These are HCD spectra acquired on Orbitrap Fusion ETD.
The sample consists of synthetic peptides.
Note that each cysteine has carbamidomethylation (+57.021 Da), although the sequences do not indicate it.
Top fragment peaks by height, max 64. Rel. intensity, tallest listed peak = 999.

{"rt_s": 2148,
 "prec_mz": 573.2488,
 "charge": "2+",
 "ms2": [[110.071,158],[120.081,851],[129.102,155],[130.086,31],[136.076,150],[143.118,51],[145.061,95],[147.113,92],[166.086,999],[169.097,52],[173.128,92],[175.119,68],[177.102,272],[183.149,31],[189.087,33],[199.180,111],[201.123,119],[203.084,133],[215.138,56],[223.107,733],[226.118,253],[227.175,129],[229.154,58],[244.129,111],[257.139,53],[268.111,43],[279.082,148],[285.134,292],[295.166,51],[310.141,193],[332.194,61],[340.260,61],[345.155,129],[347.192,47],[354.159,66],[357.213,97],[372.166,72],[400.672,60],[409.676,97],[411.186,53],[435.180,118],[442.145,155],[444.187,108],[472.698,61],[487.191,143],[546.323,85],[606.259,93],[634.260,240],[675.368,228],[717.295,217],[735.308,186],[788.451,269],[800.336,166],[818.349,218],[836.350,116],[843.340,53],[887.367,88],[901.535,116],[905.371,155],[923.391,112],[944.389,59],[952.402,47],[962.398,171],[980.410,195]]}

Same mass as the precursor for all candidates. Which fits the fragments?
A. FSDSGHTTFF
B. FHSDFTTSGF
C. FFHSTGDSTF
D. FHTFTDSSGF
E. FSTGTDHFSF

Answer: B
Matching b and y ions: 2 for A, 12 for B, 3 for C, 7 for D and 2 for E.

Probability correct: 99%
Fragment ions: 166.086 [y1], 120.081 [imm(F)], 223.107 [y2], 285.134 [b2], 634.260 [b5], 818.349 [b7-H2O], 717.295 [b6-H2O], 980.410 [b9], 310.141 [y3], 735.308 [b6], 962.398 [b9-H2O], 110.071 [imm(H)], 905.371 [b8-H2O], 487.191 [b4], 836.350 [b7], 923.391 [b8], 409.676 [b7-H2O 2+], 145.061 [int(SG)], 606.259 [a5], 372.166 [b3], 354.159 [b3-H2O], 411.186 [y4], 257.139 [a2], 952.402 [a9], 189.087 [int(TS)]